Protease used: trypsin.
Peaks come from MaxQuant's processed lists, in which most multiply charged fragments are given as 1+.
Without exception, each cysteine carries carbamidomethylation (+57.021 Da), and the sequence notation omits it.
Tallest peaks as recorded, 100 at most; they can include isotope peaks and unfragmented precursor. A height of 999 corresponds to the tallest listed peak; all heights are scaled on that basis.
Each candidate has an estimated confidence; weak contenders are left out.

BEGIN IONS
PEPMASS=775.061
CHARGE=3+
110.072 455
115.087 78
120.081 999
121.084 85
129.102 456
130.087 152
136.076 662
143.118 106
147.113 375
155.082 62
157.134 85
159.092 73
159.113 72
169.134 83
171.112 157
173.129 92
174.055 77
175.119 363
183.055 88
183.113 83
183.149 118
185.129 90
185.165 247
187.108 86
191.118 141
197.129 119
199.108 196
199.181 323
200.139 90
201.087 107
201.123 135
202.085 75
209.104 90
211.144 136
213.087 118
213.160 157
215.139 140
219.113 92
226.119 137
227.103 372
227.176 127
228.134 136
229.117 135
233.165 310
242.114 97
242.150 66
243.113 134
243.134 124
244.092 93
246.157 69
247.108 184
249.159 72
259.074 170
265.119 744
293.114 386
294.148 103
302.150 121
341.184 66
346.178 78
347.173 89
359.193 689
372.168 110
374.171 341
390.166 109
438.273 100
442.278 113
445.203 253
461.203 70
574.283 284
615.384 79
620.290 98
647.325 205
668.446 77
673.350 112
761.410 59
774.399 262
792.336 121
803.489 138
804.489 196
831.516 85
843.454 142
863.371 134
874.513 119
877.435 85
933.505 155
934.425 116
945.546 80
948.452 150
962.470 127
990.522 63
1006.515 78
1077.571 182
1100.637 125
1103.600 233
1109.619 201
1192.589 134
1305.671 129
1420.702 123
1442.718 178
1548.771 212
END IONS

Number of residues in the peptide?
21 residues.

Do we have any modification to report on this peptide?
No.

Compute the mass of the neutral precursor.
2322.161 Da; that is (m/z − 1.00728) times 3.

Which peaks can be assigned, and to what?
{"147.113": "y1 +K", "359.193": "y3 +PD", "574.283": "y5 +SQ", "673.350": "y6 +V", "843.454": "y8 +GL", "1006.515": "y9 +Y", "1077.571": "y10 +A", "1192.589": "y11 +D", "1305.671": "y12 +L", "1442.718": "y13 +H", "293.114": "b2 +EY", "129.102": "y1-H2O", "130.087": "y1-NH3", "341.184": "y3-H2O", "374.171": "b3-H2O", "445.203": "b4-H2O", "265.119": "a2", "242.150": "internal VAA", "372.168": "internal YAH", "110.072": "Imm-H", "136.076": "Imm-Y"}

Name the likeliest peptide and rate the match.
1. EYVAALYAHLDAYGLVSQPDK | 0.99

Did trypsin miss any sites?
No missed sites.

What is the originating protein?
SFRICE_005854 (SFRICE_005854, A0A2H1VIY2, Spodoptera frugiperda), residues 308 to 328; it is shared, with other genes numbering 1.